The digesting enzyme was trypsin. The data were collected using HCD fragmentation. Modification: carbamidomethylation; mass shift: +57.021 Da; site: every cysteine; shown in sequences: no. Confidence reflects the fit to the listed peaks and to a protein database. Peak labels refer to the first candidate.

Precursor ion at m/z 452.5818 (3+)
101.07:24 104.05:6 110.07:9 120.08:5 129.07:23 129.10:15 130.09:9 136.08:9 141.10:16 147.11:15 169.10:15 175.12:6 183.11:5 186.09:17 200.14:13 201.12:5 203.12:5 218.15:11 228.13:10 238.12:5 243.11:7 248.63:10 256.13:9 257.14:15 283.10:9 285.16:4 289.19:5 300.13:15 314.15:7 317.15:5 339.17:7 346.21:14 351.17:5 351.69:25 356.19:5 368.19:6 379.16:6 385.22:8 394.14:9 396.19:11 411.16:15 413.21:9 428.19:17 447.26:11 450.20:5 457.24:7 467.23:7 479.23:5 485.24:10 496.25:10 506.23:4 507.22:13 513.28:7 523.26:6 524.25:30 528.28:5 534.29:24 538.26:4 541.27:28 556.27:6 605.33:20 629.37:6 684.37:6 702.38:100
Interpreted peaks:
  101.07 a2
  129.07 b2
  129.10 y1-H2O
  130.09 y1-NH3
  141.10 int PA-CO
  147.11 y1
  169.10 int PA
  186.09 b3
  200.14 y2-H2O
  201.12 y2-NH3
  218.15 y2
  228.13 int NI
  238.12 int PAS-H2O
  243.11 int QN
  256.13 int PAS
  289.19 y3
  300.13 int GQN
  314.15 b4
  317.15 int ASTG
  346.21 y4
  351.69 y8^2+
  356.19 int QNI
  411.16 b5-NH3
  413.21 int GQNI
  428.19 b5
  447.26 y5
  485.24 int PASTGA
  513.28 a6
  523.26 b6-H2O
  524.25 b6-NH3
  534.29 y6
  541.27 b6
  605.33 y7
  684.37 y8-H2O
  702.38 y8
Proposed peptides:
1) GAGQNIIPASTGAAK (prob. 0.99)
Formula: C57H98N18O20 | Monoisotopic mass: 1354.7205 Da | Precursor mass error: +2.3 ppm | Explained intensity: 73% | Backbone bonds with an ion: 13 of 14 | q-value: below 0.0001 | Observed mass: 1354.724 Da | Order taken from the database: G1-A2